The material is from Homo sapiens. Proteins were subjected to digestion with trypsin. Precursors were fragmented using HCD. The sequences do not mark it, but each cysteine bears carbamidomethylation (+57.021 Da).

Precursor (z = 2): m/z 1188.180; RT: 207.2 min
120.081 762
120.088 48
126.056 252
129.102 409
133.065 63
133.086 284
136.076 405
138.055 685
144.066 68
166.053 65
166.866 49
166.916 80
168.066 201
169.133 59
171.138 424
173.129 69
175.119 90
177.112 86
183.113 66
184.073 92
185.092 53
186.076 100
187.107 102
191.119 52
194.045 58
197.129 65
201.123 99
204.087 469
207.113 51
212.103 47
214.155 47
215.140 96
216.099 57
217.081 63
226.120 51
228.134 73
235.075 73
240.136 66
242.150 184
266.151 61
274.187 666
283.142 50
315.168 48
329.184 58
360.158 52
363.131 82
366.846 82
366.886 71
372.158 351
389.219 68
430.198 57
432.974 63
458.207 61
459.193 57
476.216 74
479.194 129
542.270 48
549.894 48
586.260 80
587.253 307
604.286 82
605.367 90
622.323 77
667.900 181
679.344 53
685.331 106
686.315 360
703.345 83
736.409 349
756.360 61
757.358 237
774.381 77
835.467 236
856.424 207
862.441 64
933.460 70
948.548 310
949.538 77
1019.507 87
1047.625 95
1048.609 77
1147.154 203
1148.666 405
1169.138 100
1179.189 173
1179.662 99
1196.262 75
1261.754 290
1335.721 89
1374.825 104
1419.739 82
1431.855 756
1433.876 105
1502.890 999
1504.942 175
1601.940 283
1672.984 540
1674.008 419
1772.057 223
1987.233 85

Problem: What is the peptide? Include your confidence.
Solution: QLM[Oxidation]SQVAVAGLLTVLVSFLDVR
Probability correct: 0.99

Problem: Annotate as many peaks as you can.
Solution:
y1+ 175.119
y2+ 274.187
y3+ 389.219
y6+ 736.409
y7+ 835.467
y8+ 948.548
y9+ 1047.625
y10+ 1148.666
y11+ 1261.754
y12+ 1374.825
y13+ 1431.855
y14+ 1502.890
y15+ 1601.940
y16+ 1672.984
y17+ 1772.057
b2+ 242.150
b4+ 476.216
b6+ 703.345
b7+ 774.381
b3-NH3+ 372.158
b4-H2O+ 458.207
b4-NH3+ 459.193
b5-H2O+ 586.260
b5-NH3+ 587.253
b6-H2O+ 685.331
b6-NH3+ 686.315
b7-H2O+ 756.360
b7-NH3+ 757.358
b8-NH3+ 856.424
a2+ 214.155
prec-NH3++ 1179.662
internal TV-CO 173.129
internal TV-H2O 183.113
internal VS 187.107
internal LT-H2O 197.129
internal TV 201.123
internal LT 215.140
internal SQ 216.099
internal QV 228.134
internal M[Oxidation]S 235.075
internal SQV 315.168
internal M[Oxidation]SQ 363.131
Imm-F 120.081

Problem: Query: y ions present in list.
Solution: y1, y2, y3, y6, y7, y8, y9, y10, y11, y12, y13, y14, y15, y16 and y17.